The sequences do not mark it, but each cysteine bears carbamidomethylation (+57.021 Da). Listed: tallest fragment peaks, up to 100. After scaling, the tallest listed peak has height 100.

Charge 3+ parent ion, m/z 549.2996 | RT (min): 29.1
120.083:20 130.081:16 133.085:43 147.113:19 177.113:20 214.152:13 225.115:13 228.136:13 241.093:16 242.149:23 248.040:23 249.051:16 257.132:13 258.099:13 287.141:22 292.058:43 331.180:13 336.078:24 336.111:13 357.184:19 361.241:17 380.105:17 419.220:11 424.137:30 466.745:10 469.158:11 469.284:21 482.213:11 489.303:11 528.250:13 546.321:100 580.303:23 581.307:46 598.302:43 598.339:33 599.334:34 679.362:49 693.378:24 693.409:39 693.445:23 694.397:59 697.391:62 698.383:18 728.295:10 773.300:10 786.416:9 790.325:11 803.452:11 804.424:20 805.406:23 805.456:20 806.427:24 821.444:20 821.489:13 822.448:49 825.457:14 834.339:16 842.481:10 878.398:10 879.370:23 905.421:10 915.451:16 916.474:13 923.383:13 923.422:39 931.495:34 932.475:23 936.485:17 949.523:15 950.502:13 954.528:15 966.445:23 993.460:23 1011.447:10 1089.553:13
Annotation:
147.113,y1 +K
361.241,y3 +TL
489.303,y4 +Q
546.321,y5 +G
821.444,y7 +QF
949.523,y8 +Q
242.149,b2 +QL
469.284,b4 +VQ
697.391,b6 +EV
825.457,b7 +Q
803.452,y7-H2O
804.424,y7-NH3
931.495,y8-H2O
932.475,y8-NH3
466.745,y8-NH3^2+
580.303,b5-H2O
936.485,b8-NH3
214.152,a2
120.083,immonium F
Proposed peptide: QLVQEVQQFGQTLK - very strong, 99%
Theoretical neutral mass: 1644.8835 Da
Mass error: -4.0 ppm
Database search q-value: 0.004
Order taken from the database: Q1-L2, V3-Q4, E5-V6, Q8-F9, T12-L13

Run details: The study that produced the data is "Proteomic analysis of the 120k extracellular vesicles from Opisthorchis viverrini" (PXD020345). Sample: Opisthorchis viverrini. Recorded for this sample: material: 120k extracellular vesicles from adult worm excretory/secretory products; medium: RPMI 1640 with 1% glucose; fraction: gel slice 1. Digestion protease: trypsin. The data come from TripleTOF 6600.